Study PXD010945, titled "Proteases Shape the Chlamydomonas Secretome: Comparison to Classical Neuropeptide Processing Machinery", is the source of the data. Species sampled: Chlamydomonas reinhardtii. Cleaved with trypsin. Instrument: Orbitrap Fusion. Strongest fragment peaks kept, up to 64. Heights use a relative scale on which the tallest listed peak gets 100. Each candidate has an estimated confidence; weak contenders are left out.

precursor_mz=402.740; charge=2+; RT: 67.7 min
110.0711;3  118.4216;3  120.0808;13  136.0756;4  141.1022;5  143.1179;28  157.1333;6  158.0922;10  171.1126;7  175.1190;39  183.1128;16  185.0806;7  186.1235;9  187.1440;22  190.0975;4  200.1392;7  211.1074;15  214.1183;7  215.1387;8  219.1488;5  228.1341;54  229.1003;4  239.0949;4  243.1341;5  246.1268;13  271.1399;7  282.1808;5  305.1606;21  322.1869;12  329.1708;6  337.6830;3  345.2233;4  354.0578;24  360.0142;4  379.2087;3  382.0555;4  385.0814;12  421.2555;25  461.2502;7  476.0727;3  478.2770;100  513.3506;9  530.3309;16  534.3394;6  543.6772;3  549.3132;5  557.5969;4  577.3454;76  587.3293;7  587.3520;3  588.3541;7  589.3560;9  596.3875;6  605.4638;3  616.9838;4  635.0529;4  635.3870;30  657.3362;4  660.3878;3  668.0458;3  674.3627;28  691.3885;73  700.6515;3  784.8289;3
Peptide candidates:
1. INVGVFR [secure]
Modifications: none; Calculated mass: 803.4654 Da; Bonds covered: 6 of 6; Neutral mass: 803.465 Da
Peaks accounted for:
mz,ion
478.2770,y4
577.3454,y5
691.3885,y6
228.1341,b2
175.1190,y1
674.3627,y6-NH3
421.2555,y3
305.1606,y2-NH3
211.1074,b2-NH3
120.0808,imm(F)
322.1869,y2
158.0922,y1-NH3
186.1235,NV-CO internal
214.1183,NV internal
271.1399,NVG internal
200.1392,a2
461.2502,y4-NH3
337.6830,y6-NH3++